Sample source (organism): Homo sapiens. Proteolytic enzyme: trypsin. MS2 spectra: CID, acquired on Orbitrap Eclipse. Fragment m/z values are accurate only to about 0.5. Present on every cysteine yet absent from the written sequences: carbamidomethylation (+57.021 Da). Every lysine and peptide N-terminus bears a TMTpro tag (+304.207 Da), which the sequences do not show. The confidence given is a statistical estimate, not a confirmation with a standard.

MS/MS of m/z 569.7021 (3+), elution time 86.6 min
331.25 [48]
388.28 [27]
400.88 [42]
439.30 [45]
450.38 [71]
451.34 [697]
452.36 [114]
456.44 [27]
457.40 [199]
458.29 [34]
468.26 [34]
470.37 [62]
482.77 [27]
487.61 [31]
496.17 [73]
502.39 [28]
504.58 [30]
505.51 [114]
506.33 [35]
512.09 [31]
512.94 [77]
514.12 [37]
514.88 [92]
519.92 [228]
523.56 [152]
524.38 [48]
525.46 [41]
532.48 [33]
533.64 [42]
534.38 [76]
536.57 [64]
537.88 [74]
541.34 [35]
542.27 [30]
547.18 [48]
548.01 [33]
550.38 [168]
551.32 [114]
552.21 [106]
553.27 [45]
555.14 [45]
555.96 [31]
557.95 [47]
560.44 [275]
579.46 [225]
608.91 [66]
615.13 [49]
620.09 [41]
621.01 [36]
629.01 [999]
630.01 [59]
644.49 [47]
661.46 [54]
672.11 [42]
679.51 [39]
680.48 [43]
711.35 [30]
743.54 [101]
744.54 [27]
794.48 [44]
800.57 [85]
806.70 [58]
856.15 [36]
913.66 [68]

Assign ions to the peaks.
451.34 = y1+, 452.36 = y1+ isotope, 457.40 = b6++, 482.77 = y6++, 514.88 = b7++, 523.56 = y7-H2O++, 550.38 = y2+, 579.46 = b8++, 629.01 = b9++, 644.49 = b3+, 661.46 = y3-H2O+, 679.51 = y3+, 743.54 = b4+, 744.54 = b4+ isotope, 794.48 = y4+, 800.57 = b5+, 913.66 = b6+

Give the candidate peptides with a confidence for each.
1) LLLVGIDEVK [99%]

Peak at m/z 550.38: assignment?
The peak at m/z 550.38 is y2+: the last 2 residues (VK), charge 1+.

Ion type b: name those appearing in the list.
b3, b4, b5, b6, b7, b8 and b9.

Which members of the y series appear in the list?
y1, y2, y3, y4 and y6.

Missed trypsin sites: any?
Missed sites: 0.